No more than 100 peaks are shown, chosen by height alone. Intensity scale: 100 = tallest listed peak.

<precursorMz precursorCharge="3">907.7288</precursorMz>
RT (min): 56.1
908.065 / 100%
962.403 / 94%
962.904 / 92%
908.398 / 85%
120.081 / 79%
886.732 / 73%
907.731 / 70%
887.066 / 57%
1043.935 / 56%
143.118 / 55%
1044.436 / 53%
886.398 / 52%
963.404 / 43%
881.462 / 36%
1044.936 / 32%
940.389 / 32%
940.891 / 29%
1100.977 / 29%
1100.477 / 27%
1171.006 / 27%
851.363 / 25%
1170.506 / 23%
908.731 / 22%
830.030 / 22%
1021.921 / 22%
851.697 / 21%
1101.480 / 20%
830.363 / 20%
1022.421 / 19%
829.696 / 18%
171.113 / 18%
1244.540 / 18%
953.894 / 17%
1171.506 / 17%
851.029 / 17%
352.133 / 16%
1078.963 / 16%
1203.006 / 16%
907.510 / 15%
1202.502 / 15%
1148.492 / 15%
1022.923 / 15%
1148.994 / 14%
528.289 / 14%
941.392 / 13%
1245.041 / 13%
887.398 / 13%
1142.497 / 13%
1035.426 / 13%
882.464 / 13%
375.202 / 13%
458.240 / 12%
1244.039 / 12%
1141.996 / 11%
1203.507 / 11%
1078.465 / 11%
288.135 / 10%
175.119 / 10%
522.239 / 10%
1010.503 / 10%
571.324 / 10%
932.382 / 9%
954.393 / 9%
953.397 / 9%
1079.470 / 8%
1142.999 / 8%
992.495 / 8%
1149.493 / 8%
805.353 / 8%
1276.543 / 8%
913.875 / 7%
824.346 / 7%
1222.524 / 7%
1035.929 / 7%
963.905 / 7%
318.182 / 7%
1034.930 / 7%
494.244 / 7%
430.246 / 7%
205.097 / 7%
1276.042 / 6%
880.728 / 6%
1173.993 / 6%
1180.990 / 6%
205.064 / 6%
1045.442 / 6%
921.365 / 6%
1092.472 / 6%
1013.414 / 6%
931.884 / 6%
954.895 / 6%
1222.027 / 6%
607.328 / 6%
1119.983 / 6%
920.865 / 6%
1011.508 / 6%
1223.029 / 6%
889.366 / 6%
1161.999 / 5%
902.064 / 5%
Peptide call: unidentified
Precursor neutral mass: 2720.165 Da

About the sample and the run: Experimental condition: organism: Glycine max; material: soybean protein isolate; extract: alkaline extraction, acid precipitation, soluble at pH 7.2, ultrafiltration 3 kDa. Enzyme used for proteolysis: trypsin. MS instrument: Orbitrap Exploris 480 | fragmentation: HCD.